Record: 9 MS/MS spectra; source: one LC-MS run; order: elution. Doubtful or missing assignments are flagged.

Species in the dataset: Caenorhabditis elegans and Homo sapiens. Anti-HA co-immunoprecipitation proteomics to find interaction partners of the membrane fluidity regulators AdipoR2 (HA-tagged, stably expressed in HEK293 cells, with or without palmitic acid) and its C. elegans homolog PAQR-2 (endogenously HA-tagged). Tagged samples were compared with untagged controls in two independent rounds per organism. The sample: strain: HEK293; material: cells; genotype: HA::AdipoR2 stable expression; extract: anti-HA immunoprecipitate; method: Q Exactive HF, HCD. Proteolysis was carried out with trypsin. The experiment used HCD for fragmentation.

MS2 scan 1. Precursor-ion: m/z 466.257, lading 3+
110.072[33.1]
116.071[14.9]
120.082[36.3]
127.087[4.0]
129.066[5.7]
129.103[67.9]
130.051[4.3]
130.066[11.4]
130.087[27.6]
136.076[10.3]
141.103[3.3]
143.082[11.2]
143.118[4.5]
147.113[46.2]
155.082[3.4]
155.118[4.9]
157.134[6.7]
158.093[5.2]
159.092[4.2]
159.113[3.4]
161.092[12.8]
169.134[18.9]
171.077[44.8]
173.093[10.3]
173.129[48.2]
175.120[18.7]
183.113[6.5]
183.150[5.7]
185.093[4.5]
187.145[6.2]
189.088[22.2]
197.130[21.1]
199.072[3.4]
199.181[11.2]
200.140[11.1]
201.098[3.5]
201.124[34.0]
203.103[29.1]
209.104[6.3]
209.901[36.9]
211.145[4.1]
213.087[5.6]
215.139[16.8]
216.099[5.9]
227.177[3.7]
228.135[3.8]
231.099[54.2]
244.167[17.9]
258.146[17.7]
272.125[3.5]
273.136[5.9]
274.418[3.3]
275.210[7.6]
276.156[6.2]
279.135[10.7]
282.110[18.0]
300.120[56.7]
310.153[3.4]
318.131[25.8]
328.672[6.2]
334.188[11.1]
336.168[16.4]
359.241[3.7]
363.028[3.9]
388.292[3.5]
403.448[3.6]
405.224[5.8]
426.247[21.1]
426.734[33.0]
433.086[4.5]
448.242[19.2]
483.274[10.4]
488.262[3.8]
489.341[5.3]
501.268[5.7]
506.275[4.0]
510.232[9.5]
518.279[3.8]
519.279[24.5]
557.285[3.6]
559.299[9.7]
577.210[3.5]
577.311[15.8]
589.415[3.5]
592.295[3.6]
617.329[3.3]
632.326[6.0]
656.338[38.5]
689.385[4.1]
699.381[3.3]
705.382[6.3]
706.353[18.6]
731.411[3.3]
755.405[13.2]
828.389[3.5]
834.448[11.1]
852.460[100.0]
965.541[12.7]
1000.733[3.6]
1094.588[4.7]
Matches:
1. ISTELIKTM[+15.9949]TDK as its M+1 isotope, very likely
Ion assignments: 147.113 y1 | 510.232 y4 | 852.460 y7 | 426.734 y7++ | 965.541 y8 | 483.274 y8++ | 1094.588 y9 | 201.124 b2 | 129.103 y1-H2O | 130.087 y1-NH3 | 173.093 y3-H2O++ | 834.448 y7-H2O | 183.113 b2-H2O | 559.299 b10-NH3++ | 173.129 a2 | 300.120 internal STE-H2O | 318.131 internal STE

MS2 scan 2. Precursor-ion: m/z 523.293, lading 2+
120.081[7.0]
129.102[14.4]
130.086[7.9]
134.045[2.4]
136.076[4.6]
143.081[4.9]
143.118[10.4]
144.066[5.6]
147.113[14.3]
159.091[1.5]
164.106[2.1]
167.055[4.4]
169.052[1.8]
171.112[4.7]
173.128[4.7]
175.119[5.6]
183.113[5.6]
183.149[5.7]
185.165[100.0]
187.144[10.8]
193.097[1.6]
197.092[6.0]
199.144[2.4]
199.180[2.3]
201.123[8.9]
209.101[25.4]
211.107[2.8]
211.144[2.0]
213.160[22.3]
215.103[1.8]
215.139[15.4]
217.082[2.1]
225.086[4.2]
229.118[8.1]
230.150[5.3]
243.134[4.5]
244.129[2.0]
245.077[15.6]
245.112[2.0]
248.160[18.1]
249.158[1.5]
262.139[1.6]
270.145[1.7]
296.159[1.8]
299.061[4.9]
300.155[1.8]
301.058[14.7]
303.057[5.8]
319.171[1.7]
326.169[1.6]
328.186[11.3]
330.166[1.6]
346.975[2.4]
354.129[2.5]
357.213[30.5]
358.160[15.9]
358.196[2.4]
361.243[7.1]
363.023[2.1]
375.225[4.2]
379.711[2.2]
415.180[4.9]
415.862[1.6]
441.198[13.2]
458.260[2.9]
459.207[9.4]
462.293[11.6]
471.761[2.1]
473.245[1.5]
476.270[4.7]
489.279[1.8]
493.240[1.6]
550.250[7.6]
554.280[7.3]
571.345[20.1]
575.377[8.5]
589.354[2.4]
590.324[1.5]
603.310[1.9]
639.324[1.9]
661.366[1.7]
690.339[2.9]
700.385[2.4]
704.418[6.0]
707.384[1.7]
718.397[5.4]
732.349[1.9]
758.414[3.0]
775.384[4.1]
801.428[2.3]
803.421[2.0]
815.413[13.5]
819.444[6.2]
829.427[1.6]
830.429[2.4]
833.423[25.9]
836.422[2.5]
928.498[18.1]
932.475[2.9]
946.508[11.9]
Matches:
1. VLDELTLS[+27.9949]K, very likely
Ion assignments: 147.113 y1 | 262.139 y2 | 375.225 y3 | 476.270 y4 | 589.354 y5 | 718.397 y6 | 833.423 y7 | 946.508 y8 | 213.160 b2 | 328.186 b3 | 129.102 y1-H2O | 130.086 y1-NH3 | 244.129 y2-H2O | 245.112 y2-NH3 | 357.213 y3-H2O | 358.196 y3-NH3 | 458.260 y4-H2O | 571.345 y5-H2O | 700.385 y6-H2O | 815.413 y7-H2O | 928.498 y8-H2O | 185.165 a2 | 187.144 internal LT-CO | 201.123 internal LD-CO | 215.139 internal LT | 217.082 internal DE-CO | 229.118 internal LD | 243.134 internal EL | 245.077 internal DE | 330.166 internal TLS[+27.9949] | 358.160 internal LDE | 459.207 internal DELT

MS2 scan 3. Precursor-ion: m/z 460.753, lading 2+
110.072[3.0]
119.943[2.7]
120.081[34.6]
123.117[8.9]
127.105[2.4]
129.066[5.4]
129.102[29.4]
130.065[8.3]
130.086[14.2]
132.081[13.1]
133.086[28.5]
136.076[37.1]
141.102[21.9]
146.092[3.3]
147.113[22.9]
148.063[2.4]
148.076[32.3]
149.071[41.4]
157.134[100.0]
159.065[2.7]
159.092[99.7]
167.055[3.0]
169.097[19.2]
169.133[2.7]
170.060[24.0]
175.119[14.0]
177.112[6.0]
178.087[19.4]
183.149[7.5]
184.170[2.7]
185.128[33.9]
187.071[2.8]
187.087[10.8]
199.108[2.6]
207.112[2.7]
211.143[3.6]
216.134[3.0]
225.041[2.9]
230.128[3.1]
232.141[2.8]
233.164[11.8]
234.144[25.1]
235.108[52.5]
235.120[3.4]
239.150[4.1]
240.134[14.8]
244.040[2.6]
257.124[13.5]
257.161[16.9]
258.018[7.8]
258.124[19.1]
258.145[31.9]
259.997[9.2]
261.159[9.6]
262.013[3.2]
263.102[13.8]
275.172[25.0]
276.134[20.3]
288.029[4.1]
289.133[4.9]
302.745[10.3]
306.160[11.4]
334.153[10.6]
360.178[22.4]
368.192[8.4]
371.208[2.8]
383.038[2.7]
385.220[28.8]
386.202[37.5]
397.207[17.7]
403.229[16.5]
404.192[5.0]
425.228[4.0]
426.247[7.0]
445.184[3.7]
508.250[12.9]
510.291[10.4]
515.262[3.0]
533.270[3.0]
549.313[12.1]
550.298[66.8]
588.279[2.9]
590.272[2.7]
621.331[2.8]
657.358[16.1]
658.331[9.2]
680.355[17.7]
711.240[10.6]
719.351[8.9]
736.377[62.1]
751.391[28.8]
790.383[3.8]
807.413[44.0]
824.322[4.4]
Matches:
1. LAWFQQK, near certain
Ion assignments: 147.113 y1 | 275.172 y2 | 403.229 y3 | 550.298 y4 | 736.377 y5 | 807.413 y6 | 185.128 b2 | 371.208 b3 | 129.102 y1-H2O | 130.086 y1-NH3 | 257.161 y2-H2O | 258.145 y2-NH3 | 385.220 y3-H2O | 386.202 y3-NH3 | 533.270 y4-NH3 | 719.351 y5-NH3 | 360.178 y5-NH3++ | 790.383 y6-NH3 | 157.134 a2 | 230.128 internal AW-CO | 257.124 internal QQ | 258.124 internal AW | 276.134 internal FQ | 306.160 internal WF-CO | 334.153 internal WF | 404.192 internal FQQ | 590.272 internal WFQQ | 120.081 Imm-F | 159.092 Imm-W

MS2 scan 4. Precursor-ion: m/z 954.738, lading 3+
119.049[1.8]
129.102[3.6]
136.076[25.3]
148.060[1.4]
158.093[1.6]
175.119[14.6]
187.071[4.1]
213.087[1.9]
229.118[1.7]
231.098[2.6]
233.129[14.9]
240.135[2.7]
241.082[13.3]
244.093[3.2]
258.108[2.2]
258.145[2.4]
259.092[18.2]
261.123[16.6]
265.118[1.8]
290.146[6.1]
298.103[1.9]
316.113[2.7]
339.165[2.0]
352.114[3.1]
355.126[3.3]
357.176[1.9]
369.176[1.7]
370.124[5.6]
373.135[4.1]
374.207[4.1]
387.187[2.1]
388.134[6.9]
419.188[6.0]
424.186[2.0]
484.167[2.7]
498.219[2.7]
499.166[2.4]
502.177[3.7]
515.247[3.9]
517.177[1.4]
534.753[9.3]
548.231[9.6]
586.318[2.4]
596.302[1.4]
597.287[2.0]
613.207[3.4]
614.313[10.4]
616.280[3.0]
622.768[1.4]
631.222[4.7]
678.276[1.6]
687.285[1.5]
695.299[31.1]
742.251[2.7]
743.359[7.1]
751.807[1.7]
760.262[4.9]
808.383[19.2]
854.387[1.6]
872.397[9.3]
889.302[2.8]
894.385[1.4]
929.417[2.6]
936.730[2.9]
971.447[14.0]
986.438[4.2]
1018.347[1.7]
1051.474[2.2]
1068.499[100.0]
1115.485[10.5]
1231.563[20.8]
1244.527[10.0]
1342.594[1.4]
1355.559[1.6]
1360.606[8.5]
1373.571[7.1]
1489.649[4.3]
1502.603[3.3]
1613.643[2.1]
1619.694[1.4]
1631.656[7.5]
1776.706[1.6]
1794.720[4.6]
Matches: unassigned

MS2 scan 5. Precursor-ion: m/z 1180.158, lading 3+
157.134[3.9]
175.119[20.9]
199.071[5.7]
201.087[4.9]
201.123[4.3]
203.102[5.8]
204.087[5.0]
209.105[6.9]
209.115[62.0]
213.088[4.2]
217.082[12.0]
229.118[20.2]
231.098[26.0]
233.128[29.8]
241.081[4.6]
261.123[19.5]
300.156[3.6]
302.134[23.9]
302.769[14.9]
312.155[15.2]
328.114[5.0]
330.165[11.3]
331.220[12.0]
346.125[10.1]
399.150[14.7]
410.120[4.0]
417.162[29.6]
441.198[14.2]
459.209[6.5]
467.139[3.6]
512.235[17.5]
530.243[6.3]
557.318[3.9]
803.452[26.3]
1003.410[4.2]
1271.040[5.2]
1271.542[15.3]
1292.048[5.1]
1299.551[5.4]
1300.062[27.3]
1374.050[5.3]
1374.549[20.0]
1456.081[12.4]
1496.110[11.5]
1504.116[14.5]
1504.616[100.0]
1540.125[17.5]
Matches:
1. LDTEAPYC[+45.9877]GPSSYN[+0.9840]QGQESGAGC[+45.9877]GPGDVFPERR as its M+1 isotope, toss-up
2. LDTEAPYC[+45.9877]GPSSYNQGQ[+0.9840]ESGAGC[+45.9877]GPGDVFPERR as its M+1 isotope, long shot
3. LDTEAPYC[+45.9877]GPSSYNQ[+0.9840]GQESGAGC[+45.9877]GPGDVFPERR as its M+1 isotope, long shot
Ion assignments for the leading candidate: 175.119 y1 | 331.220 y2 | 557.318 y4 | 803.452 y6 | 1271.542 y24++ | 1300.062 y25++ | 1374.549 y26++ | 1456.081 y27++ | 1504.616 y28++ | 1540.125 y29++ | 229.118 b2 | 330.165 b3 | 459.209 b4 | 530.243 b5 | 312.155 b3-H2O | 441.198 b4-H2O | 512.235 b5-H2O | 201.123 a2 | 199.071 internal DT-H2O | 201.087 internal EA | 203.102 internal TE-CO | 213.088 internal TE-H2O | 217.082 internal DT | 231.098 internal TE | 233.128 internal PY-CO | 261.123 internal PY | 302.134 internal TEA | 328.114 internal DTE-H2O | 346.125 internal DTE | 410.120 internal PYC[+45.9877] | 417.162 internal DTEA | 467.139 internal PYC[+45.9877]G

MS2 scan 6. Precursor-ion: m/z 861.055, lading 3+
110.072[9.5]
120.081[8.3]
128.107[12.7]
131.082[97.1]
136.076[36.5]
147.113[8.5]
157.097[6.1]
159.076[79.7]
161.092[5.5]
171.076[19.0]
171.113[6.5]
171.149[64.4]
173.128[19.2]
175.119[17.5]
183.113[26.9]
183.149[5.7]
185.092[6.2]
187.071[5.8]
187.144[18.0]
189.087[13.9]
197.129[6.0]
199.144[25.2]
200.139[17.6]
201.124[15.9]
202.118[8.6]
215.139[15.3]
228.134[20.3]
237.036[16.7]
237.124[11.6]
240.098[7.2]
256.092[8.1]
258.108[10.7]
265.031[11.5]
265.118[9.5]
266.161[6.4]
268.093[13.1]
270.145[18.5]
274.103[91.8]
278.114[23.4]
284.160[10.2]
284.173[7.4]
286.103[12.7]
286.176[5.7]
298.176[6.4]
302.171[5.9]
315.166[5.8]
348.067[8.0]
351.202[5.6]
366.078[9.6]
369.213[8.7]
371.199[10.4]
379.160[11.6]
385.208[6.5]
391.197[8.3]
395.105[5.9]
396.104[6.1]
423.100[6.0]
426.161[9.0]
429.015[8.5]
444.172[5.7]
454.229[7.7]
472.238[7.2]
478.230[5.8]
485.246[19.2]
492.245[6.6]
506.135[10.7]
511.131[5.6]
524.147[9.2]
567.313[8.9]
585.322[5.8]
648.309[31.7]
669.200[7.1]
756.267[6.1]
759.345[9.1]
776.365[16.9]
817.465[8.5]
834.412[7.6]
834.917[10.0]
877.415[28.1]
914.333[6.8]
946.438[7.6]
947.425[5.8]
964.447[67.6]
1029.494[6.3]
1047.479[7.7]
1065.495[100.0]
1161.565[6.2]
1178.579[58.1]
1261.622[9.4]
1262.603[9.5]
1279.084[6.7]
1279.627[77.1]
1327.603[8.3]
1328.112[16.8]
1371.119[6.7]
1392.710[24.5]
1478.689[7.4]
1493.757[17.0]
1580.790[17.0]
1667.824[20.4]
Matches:
1. SADC[+45.9877]TYNLSSTLTLTSTQYNSHK, near certain
Ion assignments: 147.113 y1 | 284.173 y2 | 371.199 y3 | 485.246 y4 | 648.309 y5 | 776.365 y6 | 877.415 y7 | 964.447 y8 | 1065.495 y9 | 1178.579 y10 | 1279.627 y11 | 1392.710 y12 | 1493.757 y13 | 1580.790 y14 | 1667.824 y15 | 834.412 y15++ | 159.076 b2 | 274.103 b3 | 423.100 b4 | 524.147 b5 | 914.333 b8 | 266.161 y2-H2O | 759.345 y6-NH3 | 946.438 y8-H2O | 947.425 y8-NH3 | 1047.479 y9-H2O | 1261.622 y11-H2O | 1262.603 y11-NH3 | 256.092 b3-H2O | 506.135 b5-H2O | 669.200 b6-H2O | 131.082 a2 | 395.105 a4 | 161.092 internal ST-CO | 171.076 internal ST-H2O | 173.128 internal LS-CO | 183.113 internal LS-H2O | 187.071 internal AD | 187.144 internal TL-CO | 189.087 internal ST | 197.129 internal TL-H2O | 200.139 internal NL-CO | 201.124 internal LS | 215.139 internal TL | 228.134 internal NL | 237.036 internal DC[+45.9877]-CO | 237.124 internal TY-CO | 265.031 internal DC[+45.9877] | 265.118 internal TY | 278.114 internal YN | 284.160 internal STL-H2O | 302.171 internal STL | 315.166 internal NLS | 348.067 internal DC[+45.9877]T-H2O | 366.078 internal DC[+45.9877]T | 379.160 internal TYN | 391.197 internal YNL | 478.230 internal YNLS | 492.245 internal TYNL | 110.072 Imm-H | 136.076 Imm-Y | 834.917 y15++ 13C

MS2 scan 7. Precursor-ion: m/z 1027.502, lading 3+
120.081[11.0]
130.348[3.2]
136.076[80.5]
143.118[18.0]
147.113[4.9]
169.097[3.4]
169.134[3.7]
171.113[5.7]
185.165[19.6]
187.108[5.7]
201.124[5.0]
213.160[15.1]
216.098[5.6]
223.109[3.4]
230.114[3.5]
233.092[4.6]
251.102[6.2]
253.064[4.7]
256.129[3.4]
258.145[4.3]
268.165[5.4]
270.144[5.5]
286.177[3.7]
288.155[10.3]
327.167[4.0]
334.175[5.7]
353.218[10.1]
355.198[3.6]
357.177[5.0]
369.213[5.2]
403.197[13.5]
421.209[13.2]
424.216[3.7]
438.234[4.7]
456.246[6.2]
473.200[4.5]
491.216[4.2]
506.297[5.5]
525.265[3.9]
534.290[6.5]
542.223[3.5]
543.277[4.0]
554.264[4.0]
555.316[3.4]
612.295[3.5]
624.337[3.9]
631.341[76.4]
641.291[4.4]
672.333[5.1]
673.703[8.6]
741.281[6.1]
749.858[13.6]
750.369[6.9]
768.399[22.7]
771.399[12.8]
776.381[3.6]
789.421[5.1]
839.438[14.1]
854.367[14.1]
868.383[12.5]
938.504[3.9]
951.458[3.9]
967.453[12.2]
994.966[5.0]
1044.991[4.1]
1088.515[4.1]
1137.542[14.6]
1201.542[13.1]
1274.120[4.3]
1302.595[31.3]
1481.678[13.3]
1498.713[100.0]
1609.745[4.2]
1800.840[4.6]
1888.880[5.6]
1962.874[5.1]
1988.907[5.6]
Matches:
1. GLYSLSSVVSVTSSSQPVTC[+45.9877]NVAHPATNTK, near certain
Ion assignments: 147.113 y1 | 631.341 y6 | 768.399 y7 | 839.438 y8 | 938.504 y9 | 1201.542 y11 | 1302.595 y12 | 1498.713 y14 | 749.858 y14++ | 1800.840 y17 | 1988.907 y19 | 994.966 y19++ | 1137.542 y22++ | 171.113 b2 | 334.175 b3 | 421.209 b4 | 534.290 b5 | 1274.120 b25++ | 1481.678 y14-NH3 | 1609.745 y15-NH3 | 403.197 b4-H2O | 789.421 b8-H2O | 143.118 a2 | 506.297 a5 | 169.097 internal PA | 187.108 internal SV | 201.124 internal SL | 216.098 internal SQ | 223.109 internal YS-CO | 233.092 internal YS-H2O | 251.102 internal YS | 268.165 internal SVV-H2O | 270.144 internal PAT | 286.177 internal SVV | 288.155 internal SLS | 136.076 Imm-Y

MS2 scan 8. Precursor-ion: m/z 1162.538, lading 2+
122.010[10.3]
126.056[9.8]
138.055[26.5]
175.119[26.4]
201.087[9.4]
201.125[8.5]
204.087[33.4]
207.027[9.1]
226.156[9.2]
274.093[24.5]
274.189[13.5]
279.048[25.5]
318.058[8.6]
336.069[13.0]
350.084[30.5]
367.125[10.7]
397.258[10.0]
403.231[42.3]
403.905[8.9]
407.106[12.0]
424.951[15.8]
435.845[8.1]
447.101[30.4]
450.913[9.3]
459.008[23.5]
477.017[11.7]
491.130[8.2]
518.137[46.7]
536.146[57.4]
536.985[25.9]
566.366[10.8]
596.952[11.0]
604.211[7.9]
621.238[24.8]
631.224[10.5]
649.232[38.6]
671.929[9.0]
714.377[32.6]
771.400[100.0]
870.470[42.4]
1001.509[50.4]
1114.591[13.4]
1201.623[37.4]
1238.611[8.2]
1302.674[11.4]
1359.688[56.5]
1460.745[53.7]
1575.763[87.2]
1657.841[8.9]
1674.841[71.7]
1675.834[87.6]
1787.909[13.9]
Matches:
1. EGC[+45.9877]EAIVDTGTSLMVGPVDEVR as its M+1 isotope, near certain
Ion assignments: 175.119 y1 | 274.189 y2 | 403.231 y3 | 714.377 y6 | 771.400 y7 | 870.470 y8 | 1001.509 y9 | 1114.591 y10 | 1201.623 y11 | 1302.674 y12 | 1359.688 y13 | 1460.745 y14 | 1575.763 y15 | 1674.841 y16 | 1787.909 y17 | 336.069 b3 | 536.146 b5 | 649.232 b6 | 318.058 b3-H2O | 447.101 b4-H2O | 518.137 b5-H2O | 631.224 b6-H2O | 621.238 a6 | 201.087 internal EA | 201.125 internal SL | 207.027 internal GC[+45.9877] | 279.048 internal C[+45.9877]E | 350.084 internal C[+45.9877]EA | 407.106 internal GC[+45.9877]EA | 1675.834 y16 13C

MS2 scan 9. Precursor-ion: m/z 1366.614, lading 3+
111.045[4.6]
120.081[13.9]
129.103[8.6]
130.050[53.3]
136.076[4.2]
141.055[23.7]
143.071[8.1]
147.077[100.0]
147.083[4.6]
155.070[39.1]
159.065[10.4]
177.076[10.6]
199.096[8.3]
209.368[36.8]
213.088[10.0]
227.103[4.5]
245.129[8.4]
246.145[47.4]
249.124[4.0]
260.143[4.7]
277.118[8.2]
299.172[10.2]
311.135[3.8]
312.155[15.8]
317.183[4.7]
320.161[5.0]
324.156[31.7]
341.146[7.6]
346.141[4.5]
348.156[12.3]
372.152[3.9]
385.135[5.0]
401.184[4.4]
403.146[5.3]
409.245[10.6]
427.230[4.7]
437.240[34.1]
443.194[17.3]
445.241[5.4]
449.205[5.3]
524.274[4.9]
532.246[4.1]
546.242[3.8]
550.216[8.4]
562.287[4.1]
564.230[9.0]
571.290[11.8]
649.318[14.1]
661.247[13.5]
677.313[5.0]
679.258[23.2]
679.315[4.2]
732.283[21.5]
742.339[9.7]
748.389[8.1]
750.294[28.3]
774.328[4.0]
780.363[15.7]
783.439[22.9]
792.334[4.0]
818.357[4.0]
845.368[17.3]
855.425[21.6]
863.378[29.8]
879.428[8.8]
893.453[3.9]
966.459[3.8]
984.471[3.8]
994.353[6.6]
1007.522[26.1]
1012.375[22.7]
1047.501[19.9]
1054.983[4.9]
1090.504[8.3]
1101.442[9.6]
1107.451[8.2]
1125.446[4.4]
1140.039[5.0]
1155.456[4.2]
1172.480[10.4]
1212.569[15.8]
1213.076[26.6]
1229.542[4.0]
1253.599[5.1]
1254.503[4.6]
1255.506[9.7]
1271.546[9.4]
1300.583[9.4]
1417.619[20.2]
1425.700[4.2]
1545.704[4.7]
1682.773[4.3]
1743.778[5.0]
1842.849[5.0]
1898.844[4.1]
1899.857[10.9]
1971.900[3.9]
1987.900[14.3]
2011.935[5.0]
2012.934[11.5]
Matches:
1. ADDTFEALC[+45.9877]IEPFSSPPELPDVMKPQDSGSSANEQAVQ as its M+2 isotope, very likely
Ion assignments: 147.077 y1 | 246.145 y2 | 317.183 y3 | 445.241 y4 | 1417.619 y14 | 1545.704 y15 | 1987.900 y19 | 1212.569 y23++ | 403.146 b4 | 550.216 b5 | 679.258 b6 | 750.294 b7 | 863.378 b8 | 1012.375 b9 | 1254.503 b11 | 130.050 y1-NH3 | 299.172 y3-H2O | 427.230 y4-H2O | 742.339 y7-NH3 | 385.135 b4-H2O | 661.247 b6-H2O | 732.283 b7-H2O | 845.368 b8-H2O | 1107.451 b10-H2O | 312.155 internal PDV | 324.156 internal PPE | 341.146 internal PQD | 346.141 internal DVM | 348.156 internal FEA | 372.152 internal NEQ | 437.240 internal PPEL | 443.194 internal PDVM | 449.205 internal TFEA | 571.290 internal PDVMK | 649.318 internal PPELPD | 120.081 Imm-F | 1213.076 y23++ 13C | 1255.506 b11 13C